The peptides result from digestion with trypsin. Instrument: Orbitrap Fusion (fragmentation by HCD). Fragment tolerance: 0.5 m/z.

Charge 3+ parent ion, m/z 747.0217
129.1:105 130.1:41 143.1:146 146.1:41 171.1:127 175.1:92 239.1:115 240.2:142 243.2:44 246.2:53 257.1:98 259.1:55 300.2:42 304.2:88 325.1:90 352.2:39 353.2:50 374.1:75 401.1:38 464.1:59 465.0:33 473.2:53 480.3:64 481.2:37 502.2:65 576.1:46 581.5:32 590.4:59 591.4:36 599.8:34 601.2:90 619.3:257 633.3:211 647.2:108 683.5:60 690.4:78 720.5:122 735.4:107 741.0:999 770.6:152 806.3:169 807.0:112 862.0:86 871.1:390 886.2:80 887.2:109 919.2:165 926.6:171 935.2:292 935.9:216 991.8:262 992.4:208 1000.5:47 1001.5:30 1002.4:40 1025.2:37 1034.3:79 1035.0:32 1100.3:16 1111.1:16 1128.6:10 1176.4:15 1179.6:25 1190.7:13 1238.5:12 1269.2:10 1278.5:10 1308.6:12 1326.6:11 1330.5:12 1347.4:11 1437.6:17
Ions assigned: 741.0 [precursor-18(3+)], 871.1 [y14(2+)], 935.2 [y15(2+)], 991.8 [y16(2+)], 619.3 [y9(2+)], 926.6 [y15-18(2+)], 806.3 [y13(2+)], 770.6 [y12(2+)], 240.2 [b2-17], 720.5 [y11(2+)], 239.1 [b2-18], 887.2 [b8], 129.1 [b2(2+)], 257.1 [b2], 175.1 [y1], 304.2 [y2], 862.0 [y14-18(2+)], 480.3 [y7(2+)], 353.2 [b3-17], 1002.4 [b9], 352.2 [b3-18]
Putative IDs:
1. QQIEEATSDYDREKLQ[Deamidated]ER, fairly high
PTMs: deamidation on Q16
Elemental formula: C92H147N27O38
Calculated monoisotopic mass: 2238.0400 Da
Error: +1.4 ppm
Intensity explained: 56%
Measured neutral mass: 2238.043 Da
Residues whose order the peaks leave open: Y10-D11, R12-Q16